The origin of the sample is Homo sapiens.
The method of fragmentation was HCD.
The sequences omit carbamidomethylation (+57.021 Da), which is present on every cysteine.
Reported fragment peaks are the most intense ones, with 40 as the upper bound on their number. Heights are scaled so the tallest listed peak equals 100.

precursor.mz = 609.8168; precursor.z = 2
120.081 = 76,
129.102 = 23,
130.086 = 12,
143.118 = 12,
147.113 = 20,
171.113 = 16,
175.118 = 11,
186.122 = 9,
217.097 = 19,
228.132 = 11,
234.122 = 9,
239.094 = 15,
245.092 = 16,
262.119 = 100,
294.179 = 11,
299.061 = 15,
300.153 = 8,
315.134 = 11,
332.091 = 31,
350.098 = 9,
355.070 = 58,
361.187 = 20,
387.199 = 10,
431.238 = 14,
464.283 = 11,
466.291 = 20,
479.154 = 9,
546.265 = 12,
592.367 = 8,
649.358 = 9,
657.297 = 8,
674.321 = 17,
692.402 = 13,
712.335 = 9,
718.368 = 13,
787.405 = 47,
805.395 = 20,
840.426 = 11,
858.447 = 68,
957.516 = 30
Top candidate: FNVALQDHFK (99%)
Modifications: none; Molecular formula: C57H83N15O15; Precursor mass error: -0.2 ppm; Share of listed intensity explained: 62%; Protein match: Adaptin ear-binding coat-associated protein 2 (NECAP2, Q9NVZ3); Residues: 118-127; Species: Homo sapiens; Residues the ladder does not order: F1-N2
Peak assignments: b2 (262.119), imm. F (120.081), y7 (858.447), y6 (787.405), y8 (957.516), y1-H2O (129.102), y1 (147.113), b3 (361.187), y5 (674.321), b2-NH3 (245.092), internal VA (171.113), y3 (431.238), y1-NH3 (130.086), internal VA-CO (143.118), y4 (546.265), y7-H2O (840.426), y2 (294.179), a2 (234.122), y5-NH3 (657.297)